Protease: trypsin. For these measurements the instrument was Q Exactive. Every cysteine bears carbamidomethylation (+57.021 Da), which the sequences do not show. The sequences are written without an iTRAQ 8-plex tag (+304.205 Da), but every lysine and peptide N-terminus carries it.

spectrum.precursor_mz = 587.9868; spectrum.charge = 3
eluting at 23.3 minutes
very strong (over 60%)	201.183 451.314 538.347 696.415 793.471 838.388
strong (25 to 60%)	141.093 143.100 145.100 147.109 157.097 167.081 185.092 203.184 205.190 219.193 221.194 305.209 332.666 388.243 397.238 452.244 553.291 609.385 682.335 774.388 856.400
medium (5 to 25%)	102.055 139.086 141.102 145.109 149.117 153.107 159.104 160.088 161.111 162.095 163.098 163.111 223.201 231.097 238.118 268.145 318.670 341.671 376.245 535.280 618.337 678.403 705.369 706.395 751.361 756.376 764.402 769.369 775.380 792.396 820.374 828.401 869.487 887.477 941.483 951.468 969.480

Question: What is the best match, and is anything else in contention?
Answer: M[Oxidation]TESSLPSASK
Chance of being right: 0.99

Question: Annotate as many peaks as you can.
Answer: imm(E) at 102.055, cleaved tag at 305.209, y5²⁺ at 397.238, y1 at 451.314, b1 at 452.244, b2-H2O at 535.280, y2 at 538.347, b2 at 553.291, y3 at 609.385, b3-CH4SO at 618.337, y4-H2O at 678.403, b3 at 682.335, y4 at 696.415, b4-CH4SO at 705.369, b4-H2O at 751.361, b4 at 769.369, b5-CH4SO at 792.396, y5 at 793.471, a5 at 828.401, b5-H2O at 838.388, b5 at 856.400, a6 at 941.483, b6-H2O at 951.468, b6 at 969.480

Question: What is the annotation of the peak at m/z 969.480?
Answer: The annotation at m/z 969.480 is b6, which stands for the first 6 residues (MTESSL), charge 1+.